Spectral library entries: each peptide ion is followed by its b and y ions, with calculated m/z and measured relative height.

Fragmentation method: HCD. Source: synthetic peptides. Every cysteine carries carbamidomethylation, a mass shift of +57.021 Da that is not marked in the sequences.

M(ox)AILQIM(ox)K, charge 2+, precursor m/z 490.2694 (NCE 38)
[147.113, 48%] <y1>
[219.080, 80%] <b2>
[294.148, 100%] <y2>
[332.164, 71%] <b3>
[407.232, 63%] <y3>
[416.752, 4%] <y7^2>
[445.248, 5%] <b4>
[535.291, 21%] <y4>
[573.307, 4%] <b5>
[648.375, 48%] <y5>
[686.391, 3%] <b6>
[761.459, 20%] <y6>
[832.496, 5%] <y7>

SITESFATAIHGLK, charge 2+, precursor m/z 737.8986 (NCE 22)
[147.113, 5%] <y1>
[201.123, 15%] <b2>
[302.171, 12%] <b3>
[317.218, 14%] <y3>
[431.214, 3%] <b4>
[454.277, 16%] <y4>
[518.246, 9%] <b5>
[522.795, 4%] <y10^2>
[567.361, 9%] <y5>
[587.317, 5%] <y11^2>
[637.841, 100%] <y12^2>
[694.383, 5%] <y13^2>
[736.351, 5%] <b7>
[739.446, 22%] <y7>
[810.483, 31%] <y8>
[957.552, 25%] <y9>
[1021.520, 4%] <b10>
[1044.584, 36%] <y10>
[1158.579, 5%] <b11>
[1173.626, 15%] <y11>
[1274.674, 24%] <y12>
[1328.684, 5%] <b13>

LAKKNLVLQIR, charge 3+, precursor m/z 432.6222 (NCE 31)
[175.119, 9%] <y1>
[185.128, 9%] <b2>
[265.176, 4%] <y4^2>
[278.184, 1%] <b5^2>
[288.203, 9%] <y2>
[313.223, 1%] <b3>
[314.711, 1%] <y5^2>
[334.726, 5%] <b6^2>
[384.261, 6%] <b7^2>
[416.262, 32%] <y3>
[440.803, 1%] <b8^2>
[441.318, 2%] <b4>
[492.322, 9%] <y8^2>
[504.832, 1%] <b9^2>
[529.346, 100%] <y4>
[555.361, 9%] <b5>
[556.369, 18%] <y9^2>
[591.888, 25%] <y10^2>
[628.414, 19%] <y5>
[668.445, 7%] <b6>
[741.498, 4%] <y6>
[767.514, 4%] <b7>
[855.541, 9%] <y7>
[880.598, 1%] <b8>
[983.636, 3%] <y8>

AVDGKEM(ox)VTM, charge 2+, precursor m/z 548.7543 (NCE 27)
[150.058, 25%] <y1>
[171.113, 47%] <b2>
[251.106, 43%] <y2>
[286.140, 8%] <b3>
[343.161, 1%] <b4>
[350.174, 1%] <y3>
[374.171, 5%] <b7^2>
[423.705, 4%] <b8^2>
[463.702, 1%] <y8^2>
[471.256, 2%] <b5>
[474.229, 21%] <b9^2>
[497.210, 2%] <y4>
[513.236, 4%] <y9^2>
[600.299, 3%] <b6>
[626.252, 2%] <y5>
[747.334, 16%] <b7>
[754.347, 2%] <y6>
[811.369, 15%] <y7>
[846.403, 32%] <b8>
[926.396, 100%] <y8>
[947.450, 12%] <b9>
[1025.464, 1%] <y9>

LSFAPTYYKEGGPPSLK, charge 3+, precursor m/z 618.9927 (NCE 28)
[147.113, 3%] <y1>
[201.123, 19%] <b2>
[260.197, 2%] <y2>
[347.229, 1%] <y3>
[348.192, 5%] <b3>
[419.229, 3%] <b4>
[444.282, 2%] <y4>
[456.761, 2%] <y9^2>
[538.293, 1%] <y10^2>
[541.334, 4%] <y5>
[598.356, 2%] <y6>
[617.329, 1%] <b6>
[619.824, 8%] <y11^2>
[655.377, 7%] <y7>
[670.348, 6%] <y12^2>
[718.875, 100%] <y13^2>
[754.393, 32%] <y14^2>
[780.393, 1%] <b7>
[784.420, 8%] <y8>
[798.391, 1%] <b15^2>
[827.927, 37%] <y15^2>
[854.933, 1%] <b16^2>
[871.443, 32%] <y16^2>
[912.515, 7%] <y9>
[1075.578, 6%] <y10>
[1238.642, 3%] <y11>
[1339.689, 2%] <y12>
[1436.742, 3%] <y13>
[1507.779, 1%] <y14>
[1508.742, 1%] <b14>
[1595.774, 1%] <b15>

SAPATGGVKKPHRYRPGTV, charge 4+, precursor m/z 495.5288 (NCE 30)
[118.086, 1%] <y1>
[159.076, 14%] <b2>
[256.129, 1%] <b3>
[327.166, 1%] <b4>
[361.533, 1%] <y9^3>
[373.208, 1%] <y4>
[404.232, 1%] <y10^3>
[424.741, 1%] <y7^2>
[446.930, 1%] <y11^3>
[479.953, 1%] <y12^3>
[484.269, 1%] <b14^3>
[498.960, 1%] <y13^3>
[517.967, 3%] <y14^3>
[529.309, 1%] <y5>
[541.796, 8%] <y9^2>
[551.650, 21%] <y15^3>
[568.653, 1%] <b16^3>
[575.329, 30%] <y16^3>
[605.844, 5%] <y10^2>
[607.680, 100%] <y17^3>
[631.359, 1%] <y18^3>
[669.891, 4%] <y11^2>
[719.425, 1%] <y12^2>
[747.936, 2%] <y13^2>
[776.447, 7%] <y14^2>
[826.971, 15%] <y15^2>
[862.489, 6%] <y16^2>

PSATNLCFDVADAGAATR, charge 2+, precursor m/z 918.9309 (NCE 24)
[175.119, 18%] <y1>
[185.092, 8%] <b2>
[256.129, 21%] <b3>
[276.167, 14%] <y2>
[347.204, 14%] <y3>
[357.177, 20%] <b4>
[471.220, 19%] <b5>
[475.262, 22%] <y5>
[546.299, 56%] <y6>
[584.304, 48%] <b6>
[661.326, 36%] <y7>
[683.825, 16%] <y13^2>
[732.363, 62%] <y8>
[744.334, 18%] <b7>
[791.370, 13%] <y15^2>
[826.888, 12%] <y16^2>
[831.432, 34%] <y9>
[946.459, 56%] <y10>
[1006.430, 17%] <b9>
[1093.527, 61%] <y11>
[1253.558, 100%] <y12>
[1291.562, 23%] <b12>
[1366.642, 57%] <y13>
[1480.685, 25%] <y14>
[1581.733, 21%] <y15>

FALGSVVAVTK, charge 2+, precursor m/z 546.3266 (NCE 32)
[147.113, 4%] <y1>
[219.113, 100%] <b2>
[248.160, 16%] <y2>
[332.197, 6%] <b3>
[347.229, 11%] <y3>
[352.221, 1%] <y7^2>
[389.218, 2%] <b4>
[418.266, 19%] <y4>
[437.274, 3%] <y9^2>
[476.250, 1%] <b5>
[517.334, 20%] <y5>
[616.403, 13%] <y6>
[703.435, 25%] <y7>
[760.456, 99%] <y8>
[873.540, 74%] <y9>
[944.578, 19%] <y10>

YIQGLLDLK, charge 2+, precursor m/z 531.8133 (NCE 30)
[147.113, 47%] <y1>
[260.197, 42%] <y2>
[277.155, 33%] <b2>
[658.413, 68%] <y6>
[786.472, 100%] <y7>
[899.556, 19%] <y8>

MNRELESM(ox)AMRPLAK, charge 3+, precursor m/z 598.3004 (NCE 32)
[147.113, 76%] <y1>
[218.150, 28%] <y2>
[393.736, 6%] <y7^2>
[402.192, 6%] <b3>
[428.287, 15%] <y4>
[430.700, 5%] <b7^2>
[467.254, 9%] <y8^2>
[510.770, 23%] <y9^2>
[531.234, 6%] <b4>
[644.318, 16%] <b5>
[683.307, 26%] <b11^2>
[715.428, 20%] <y6>
[773.361, 42%] <b6>
[786.465, 48%] <y7>
[788.376, 44%] <b13^2>
[823.894, 100%] <b14^2>
[860.393, 13%] <b7>